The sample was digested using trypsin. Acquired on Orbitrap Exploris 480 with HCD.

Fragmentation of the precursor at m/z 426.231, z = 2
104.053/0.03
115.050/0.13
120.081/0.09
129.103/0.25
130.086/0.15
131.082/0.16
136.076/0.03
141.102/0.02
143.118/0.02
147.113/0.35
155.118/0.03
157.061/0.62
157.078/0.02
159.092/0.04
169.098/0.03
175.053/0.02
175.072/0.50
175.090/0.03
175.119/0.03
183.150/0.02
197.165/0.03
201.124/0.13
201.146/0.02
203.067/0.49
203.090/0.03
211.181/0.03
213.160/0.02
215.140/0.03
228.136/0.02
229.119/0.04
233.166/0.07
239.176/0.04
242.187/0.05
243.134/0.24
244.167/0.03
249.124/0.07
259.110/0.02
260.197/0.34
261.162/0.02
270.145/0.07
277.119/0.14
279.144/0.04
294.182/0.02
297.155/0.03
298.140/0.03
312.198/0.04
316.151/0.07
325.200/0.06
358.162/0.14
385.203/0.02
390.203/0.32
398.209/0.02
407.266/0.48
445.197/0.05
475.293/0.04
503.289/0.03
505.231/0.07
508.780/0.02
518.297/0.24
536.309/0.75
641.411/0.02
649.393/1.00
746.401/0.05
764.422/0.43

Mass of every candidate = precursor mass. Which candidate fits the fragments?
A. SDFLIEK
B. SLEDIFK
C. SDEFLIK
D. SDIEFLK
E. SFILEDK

Candidate D: SDIEFLK. b and y ions with a match: 5 for A, 6 for B, 6 for C, 10 for D and 2 for E.

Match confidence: 0.99
Annotated peaks: y1 (147.113) | y2 (260.197) | y3 (407.266) | y4 (536.309) | y5 (649.393) | y5++ (325.200) | y6 (764.422) | b2 (203.067) | b3 (316.151) | b4 (445.197) | y1-H2O (129.103) | y1-NH3 (130.086) | y2-H2O (242.187) | y4-H2O (518.297) | b3-H2O (298.140) | a2 (175.072) | DI-CO internal (201.124) | IE-CO internal (215.140) | DI internal (229.119) | FL-CO internal (233.166) | IE internal (243.134) | EF-CO internal (249.124) | EF-H2O internal (259.110) | FL internal (261.162) | EF internal (277.119) | DIE internal (358.162) | IEF internal (390.203) | IEFL internal (503.289) | DIEF internal (505.231) | immonium F (120.081)